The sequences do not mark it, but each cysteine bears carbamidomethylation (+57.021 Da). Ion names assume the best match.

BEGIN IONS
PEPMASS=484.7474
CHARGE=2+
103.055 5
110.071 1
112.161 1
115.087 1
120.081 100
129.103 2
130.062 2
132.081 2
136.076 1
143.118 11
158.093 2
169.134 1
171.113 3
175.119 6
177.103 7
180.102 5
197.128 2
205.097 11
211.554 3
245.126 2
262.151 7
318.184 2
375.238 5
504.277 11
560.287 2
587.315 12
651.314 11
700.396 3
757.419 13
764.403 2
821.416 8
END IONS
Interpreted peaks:
175.119,y1
262.151,y2
375.238,y3
504.277,y4
651.314,y5
764.403,y6
821.416,y7
205.097,b2
318.184,b3
158.093,y1-NH3
245.126,y2-NH3
587.315,y5-CH4SO
700.396,y6-CH4SO
757.419,y7-CH4SO
177.103,a2
143.118,int(GL-CO)
171.113,int(GL)
120.081,imm. F
Top candidate: FGLM[Oxidation]ELSR, probability 99%
Calculated monoisotopic mass: 967.4797 Da; Error: +0.6 ppm; Matched intensity: 88%; Bond coverage: 7 of 7; Residues the ladder does not order: none

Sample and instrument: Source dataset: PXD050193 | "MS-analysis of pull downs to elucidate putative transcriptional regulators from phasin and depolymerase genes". Species of origin: Cupriavidus necator H16. Experimental condition: strain: Re2058/pCB113 (derived from H16); material: promoter pull-down eluate from crude protein extract; medium: mineral salts medium with canola oil and urea; treatment: promoter DNA pull-down. Proteins were proteolysed with trypsin. Measurements were performed with Q Exactive HF as the instrument. Fragment peaks have been charge-reduced to 1+ wherever their charge could be determined.